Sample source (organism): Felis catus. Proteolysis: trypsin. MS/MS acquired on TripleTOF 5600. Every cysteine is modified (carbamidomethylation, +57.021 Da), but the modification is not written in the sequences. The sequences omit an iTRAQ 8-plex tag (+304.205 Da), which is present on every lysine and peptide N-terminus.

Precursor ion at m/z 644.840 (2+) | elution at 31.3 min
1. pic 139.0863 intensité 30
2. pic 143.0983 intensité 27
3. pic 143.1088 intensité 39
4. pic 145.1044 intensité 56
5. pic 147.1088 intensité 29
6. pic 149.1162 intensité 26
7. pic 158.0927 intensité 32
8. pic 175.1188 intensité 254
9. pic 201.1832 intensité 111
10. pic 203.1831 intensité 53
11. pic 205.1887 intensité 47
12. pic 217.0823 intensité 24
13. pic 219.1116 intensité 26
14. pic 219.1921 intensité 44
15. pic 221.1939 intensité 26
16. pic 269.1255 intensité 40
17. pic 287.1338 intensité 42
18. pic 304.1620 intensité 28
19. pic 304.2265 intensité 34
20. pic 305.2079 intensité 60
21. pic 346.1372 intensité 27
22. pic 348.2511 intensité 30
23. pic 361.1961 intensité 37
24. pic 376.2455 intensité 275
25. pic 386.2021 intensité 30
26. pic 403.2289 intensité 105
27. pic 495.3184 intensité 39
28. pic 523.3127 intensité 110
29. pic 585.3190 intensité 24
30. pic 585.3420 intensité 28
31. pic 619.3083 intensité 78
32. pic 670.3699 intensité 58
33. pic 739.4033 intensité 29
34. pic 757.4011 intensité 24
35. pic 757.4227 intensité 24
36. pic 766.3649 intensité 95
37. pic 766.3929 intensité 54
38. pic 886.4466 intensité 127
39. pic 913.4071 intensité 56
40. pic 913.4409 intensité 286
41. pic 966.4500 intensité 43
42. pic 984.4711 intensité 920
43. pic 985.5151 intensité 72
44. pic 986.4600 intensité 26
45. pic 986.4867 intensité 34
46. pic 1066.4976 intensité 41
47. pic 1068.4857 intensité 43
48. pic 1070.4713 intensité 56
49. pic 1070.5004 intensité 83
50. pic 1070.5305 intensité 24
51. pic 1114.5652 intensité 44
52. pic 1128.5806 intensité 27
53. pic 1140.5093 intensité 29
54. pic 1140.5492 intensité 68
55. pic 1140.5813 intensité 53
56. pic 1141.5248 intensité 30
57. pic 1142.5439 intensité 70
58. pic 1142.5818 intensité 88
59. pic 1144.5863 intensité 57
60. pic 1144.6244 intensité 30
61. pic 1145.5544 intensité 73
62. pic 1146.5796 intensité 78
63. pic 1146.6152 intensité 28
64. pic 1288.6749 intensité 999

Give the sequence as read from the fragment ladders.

The precursor ion (m/z 644.840, charge 2+) has a neutral mass of 1287.665 Da.

Starting from water plus a proton (19.018), the y series reads from the C-terminus:
y1 175.1188: +156.1010 = R
y2 304.1620: +129.0432 = E
y3 403.2289: +99.0669 = V
y5 619.3083: +216.0794 = tentatively D + T, or E + S, order unknown
y6 766.3649: +147.0566 = F
y7 913.4409: +147.0760 = F
Beyond the last y ion, up to the whole peptide (MH+): 375.23 = A with the terminal +304.21

b ladder, read from the N-terminal end, beginning with a proton (1.007):
b1 376.2455: +375.2382 = A with the terminal +304.21
b2 523.3127: +147.0672 = F
b4 757.4227: +234.1100 = tentatively A + Y, or F + S, or H + P, order unknown
b5 886.4466: +129.0239 = E
b6 985.5151: +99.0685 = V
b7 1114.5652: +129.0501 = E
From the last b ion up to MH+ less water: 156.10 = R

Joining the ladders at b 757.4227 and y 619.3083: 87.05 = S

Peptide: AFFSEVER | calculated mass: 1287.677 Da.

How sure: near certain, 99%
Fragment annotation: 158.09 y1-NH3+, 175.12 y1+, 287.13 y2-NH3+, 304.16 y2+, 348.25 a1+, 376.25 b1+, 386.20 y3-NH3+, 403.23 y3+, 495.32 a2+, 523.31 b2+, 619.31 y5+, 739.40 b4-H2O+, 757.42 b4+, 766.36 y6+, 886.45 b5+, 913.44 y7+, 985.52 b6+, 1114.57 b7+, 1288.67 parent+